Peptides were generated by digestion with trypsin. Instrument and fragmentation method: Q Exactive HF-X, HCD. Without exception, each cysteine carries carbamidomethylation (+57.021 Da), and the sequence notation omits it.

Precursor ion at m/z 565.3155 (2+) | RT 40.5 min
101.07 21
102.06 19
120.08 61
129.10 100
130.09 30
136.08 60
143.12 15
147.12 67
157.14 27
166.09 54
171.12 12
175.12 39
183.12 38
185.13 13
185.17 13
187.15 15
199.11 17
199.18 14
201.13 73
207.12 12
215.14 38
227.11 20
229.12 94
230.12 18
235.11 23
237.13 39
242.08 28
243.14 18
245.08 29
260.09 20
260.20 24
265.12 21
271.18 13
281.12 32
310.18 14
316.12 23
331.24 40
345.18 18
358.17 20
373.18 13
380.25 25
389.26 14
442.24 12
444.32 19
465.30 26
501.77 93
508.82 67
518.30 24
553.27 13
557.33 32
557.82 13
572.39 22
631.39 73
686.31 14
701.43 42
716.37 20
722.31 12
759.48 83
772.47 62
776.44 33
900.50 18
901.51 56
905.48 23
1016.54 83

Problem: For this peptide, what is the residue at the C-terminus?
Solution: K, that is, lysine.

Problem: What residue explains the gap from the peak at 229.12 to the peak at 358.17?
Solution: The two peaks differ by 129.05; this matches glutamate (E), residue mass 129.04.

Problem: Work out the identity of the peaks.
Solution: [(147.12, "y1 +K"), (260.20, "y2 +I"), (701.43, "y7"), (772.47, "y8 +A"), (901.51, "y9 +E"), (229.12, "b2 +EV"), (358.17, "b3 +E"), (129.10, "y1-18"), (130.09, "y1-17"), (102.06, "a1"), (201.13, "a2")]

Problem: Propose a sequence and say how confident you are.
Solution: EVEALEAAGIK
Confidence in the match: very likely, 95%

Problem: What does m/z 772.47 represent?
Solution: The signal at m/z 772.47 is annotated y8: the last 8 residues (ALEAAGIK), charge 1+.

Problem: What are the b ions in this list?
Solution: b2 and b3.